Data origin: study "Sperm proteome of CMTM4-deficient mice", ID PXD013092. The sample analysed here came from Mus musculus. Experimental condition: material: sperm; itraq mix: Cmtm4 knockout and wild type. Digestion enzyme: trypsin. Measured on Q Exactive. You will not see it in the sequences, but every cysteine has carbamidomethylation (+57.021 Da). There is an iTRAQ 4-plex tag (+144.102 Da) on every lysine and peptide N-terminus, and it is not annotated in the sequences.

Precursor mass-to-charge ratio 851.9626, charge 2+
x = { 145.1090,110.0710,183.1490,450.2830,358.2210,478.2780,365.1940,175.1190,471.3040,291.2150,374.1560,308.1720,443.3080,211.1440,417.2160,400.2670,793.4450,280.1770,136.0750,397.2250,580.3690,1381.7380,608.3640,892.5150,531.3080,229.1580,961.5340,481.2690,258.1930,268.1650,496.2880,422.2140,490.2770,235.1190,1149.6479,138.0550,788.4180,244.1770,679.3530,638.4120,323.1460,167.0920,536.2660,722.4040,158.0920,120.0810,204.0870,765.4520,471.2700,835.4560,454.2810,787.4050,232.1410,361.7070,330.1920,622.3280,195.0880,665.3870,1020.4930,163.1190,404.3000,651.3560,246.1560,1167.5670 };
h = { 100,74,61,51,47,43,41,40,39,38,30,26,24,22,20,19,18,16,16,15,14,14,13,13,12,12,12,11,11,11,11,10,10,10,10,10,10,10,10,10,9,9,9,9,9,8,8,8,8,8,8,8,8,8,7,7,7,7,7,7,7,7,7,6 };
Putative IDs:
1. VNIHGGAVSLGHPIGM	99%
Elemental formula: C72[13C]3H123N22[15N]O20S | Precursor mass error: +0.0 ppm | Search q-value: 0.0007 | Source protein: Acetyl-CoA acetyltransferase, mitochondrial (Acat1, Q8QZT1) | Organism: Mus musculus | Precursor neutral mass: 1701.911 Da | Termini: one end was not made by the enzyme | Order not shown by the fragments: L10-G11, P13-M16
Fragment assignments:
immonium H 110.07
tag ion 145.11
b1 244.18
int. PIG 268.17
int. IHG 308.17
int. HGGA 323.15
b2 358.22
int. NIH 365.19
y4 417.22
int. NIHG 422.21
a3 443.31
b3-NH3 454.28
b3 471.30
b9-H2O++ 481.27
b9++ 490.28
a4 580.37
b4 608.36
b5 665.39
b6 722.40
a7 765.45
b7 793.45
b8 892.52
b9-H2O 961.53
b11 1149.65